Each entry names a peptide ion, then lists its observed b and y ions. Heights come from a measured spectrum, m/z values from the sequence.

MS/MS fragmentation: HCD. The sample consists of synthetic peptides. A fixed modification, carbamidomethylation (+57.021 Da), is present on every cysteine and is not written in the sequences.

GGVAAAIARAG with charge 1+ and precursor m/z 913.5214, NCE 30
214.119:11 b3
285.156:16 b4
303.178:10 y3
356.193:37 b5
374.215:11 y4
427.230:100 b6
487.299:8 y5
540.314:42 b7
558.336:5 y6
611.351:18 b8
629.373:6 y7
700.410:6 y8
767.452:67 b9
838.489:22 b10
856.500:11 y10

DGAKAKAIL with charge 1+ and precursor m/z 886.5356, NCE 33
173.056:4 b2
244.093:10 b3
372.188:38 b4
443.225:100 b5
444.318:33 y4
515.355:18 y5
571.320:45 b6
642.357:80 b7
643.450:8 y6
714.487:3 y7
755.441:86 b8
771.509:12 y8

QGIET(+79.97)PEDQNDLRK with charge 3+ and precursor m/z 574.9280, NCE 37
147.113:48 y1
186.087:19 b2
208.653:10 y3^2
299.171:17 b3
303.214:12 y2
387.217:12 y6^2
416.298:100 y3
444.730:19 y7^2
509.252:9 y8^2
531.325:43 y4
557.778:90 y9^2
645.368:64 y5
773.426:57 y6
888.453:83 y7
1017.496:36 y8
1114.549:28 y9

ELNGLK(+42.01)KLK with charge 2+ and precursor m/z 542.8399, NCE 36
147.113:62 y1
243.134:23 b2
260.197:30 y2
336.244:3 y5^2
364.755:20 y6^2
388.292:33 y3
414.198:4 b4
421.777:38 y7^2
478.319:15 y8^2
558.397:67 y4
671.481:20 y5
728.503:83 y6
842.546:100 y7
938.567:4 b8
955.630:3 y8

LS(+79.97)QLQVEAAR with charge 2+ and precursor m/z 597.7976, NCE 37
175.119:27 y1
246.156:8 y2
281.090:2 b2
317.193:34 y3
337.185:1 y6^2
409.148:1 b3
446.236:47 y4
545.304:81 y5
673.363:100 y6
786.447:60 y7
914.505:8 y8
1081.504:1 y9

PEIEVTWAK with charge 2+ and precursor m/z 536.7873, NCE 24
147.113:10 y1
218.150:8 y2
227.103:86 b2
340.187:21 b3
404.229:7 y3
423.740:2 y7^2
469.229:12 b4
505.277:14 y4
568.298:8 b5
604.345:17 y5
669.345:5 b6
733.388:42 y6
846.472:100 y7
855.425:2 b7
926.462:3 b8
975.515:36 y8

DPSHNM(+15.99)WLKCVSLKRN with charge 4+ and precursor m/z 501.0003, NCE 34
133.061:60 y1
213.087:26 b2
265.674:8 y4^2
276.114:4 b5^2
289.162:16 y2
300.119:12 b3
309.190:10 y5^2
335.527:2 y8^3
349.632:6 b6^2
358.724:4 y6^2
373.222:6 y9^3
417.257:48 y3
435.248:10 y10^3
437.178:2 b4
438.740:44 y7^2
442.671:4 b7^2
484.260:8 y11^3
502.787:92 y8^2
522.274:26 y12^3
551.221:6 b5
559.329:50 y9^2
567.961:82 y13^3
571.613:6 b14^3
596.971:100 y14^3
617.373:54 y5
623.647:6 b15^3
643.276:4 b10^2
652.369:22 y10^2
698.256:6 b6
716.441:16 y6
725.887:8 y11^2
782.908:14 y12^2
876.472:26 y7
884.336:4 b7
1004.567:4 y8

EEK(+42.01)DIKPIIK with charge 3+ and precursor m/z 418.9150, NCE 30
147.113:26 y1
235.670:21 y4^2
260.197:32 y2
299.718:7 y5^2
356.260:38 y6^2
373.281:7 y3
413.773:15 y7^2
470.334:100 y4
498.826:24 y8^2
544.225:2 b4
563.348:3 y9^2
598.429:15 y5
711.513:3 y6
826.540:3 y7

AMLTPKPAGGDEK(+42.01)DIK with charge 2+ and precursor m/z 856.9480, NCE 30
147.113:11 y1
203.085:33 b2
260.197:26 y2
316.169:22 b3
375.224:7 y3
417.217:19 b4
536.269:20 y10^2
545.329:8 y4
600.317:9 y11^2
648.843:35 y12^2
674.372:10 y5
699.367:23 y13^2
727.353:5 b14^2
755.909:6 y14^2
789.399:2 y6
846.420:3 y7
903.442:10 y8
974.479:6 y9
1039.524:4 b11
1071.532:100 y10
1168.567:3 b12
1199.627:5 y11
1296.679:63 y12
1397.727:6 y13
1453.699:18 b14
1566.783:3 b15

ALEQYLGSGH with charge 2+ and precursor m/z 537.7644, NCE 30
156.077:24 y1
185.128:67 b2
213.098:14 y2
300.130:16 y3
314.171:15 b3
317.153:3 y6^2
357.152:100 y4
381.182:4 y7^2
442.230:8 b4
445.704:2 y8^2
470.236:68 y5
502.246:3 y9^2
605.293:7 b5
633.299:65 y6
761.358:26 y7
890.400:55 y8

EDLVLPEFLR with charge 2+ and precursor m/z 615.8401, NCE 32
175.119:6 y1
245.077:32 b2
288.203:1 y2
331.187:8 y5^2
358.161:36 b3
387.729:2 y6^2
435.271:5 y3
457.229:10 b4
564.314:3 y4
570.313:1 b5
661.367:100 y5
774.451:63 y6
873.519:25 y7
986.603:5 y8

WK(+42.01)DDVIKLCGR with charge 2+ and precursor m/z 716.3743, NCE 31
175.119:7 y1
232.140:8 y2
317.179:1 y5^2
357.192:24 b2
392.171:20 y3
472.219:9 b3
480.768:2 y8^2
505.255:29 y4
538.282:9 y9^2
587.246:10 b4
623.335:36 y10^2
633.350:34 y5
686.314:7 b5
746.434:36 y6
799.398:2 b6
845.503:22 y7
960.530:26 y8
1040.578:2 b8
1075.556:100 y9
1200.608:1 b9
1245.662:17 y10
1257.630:4 b10

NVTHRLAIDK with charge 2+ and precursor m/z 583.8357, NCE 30
147.113:60 y1
214.119:40 b2
262.140:73 y2
315.166:13 b3
375.224:27 y3
396.727:40 b7^2
426.756:20 y7^2
446.261:13 y4
453.269:20 b8^2
477.280:87 y8^2
510.783:100 b9^2
526.814:20 y9^2
608.326:13 b5
715.446:13 y6
792.448:33 b7
852.505:40 y7
905.532:67 b8
953.553:87 y8
1020.559:53 b9

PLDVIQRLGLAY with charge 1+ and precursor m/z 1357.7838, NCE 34
211.144:4 b2
326.171:36 b3
425.239:45 b4
538.324:18 b5
666.382:9 b6
692.409:9 y6
820.468:6 y7
822.483:20 b7
933.552:5 y8
935.567:4 b8
992.589:4 b9
1032.620:100 y9
1105.673:5 b10
1147.647:7 y10
1176.710:9 b11
1260.731:2 y11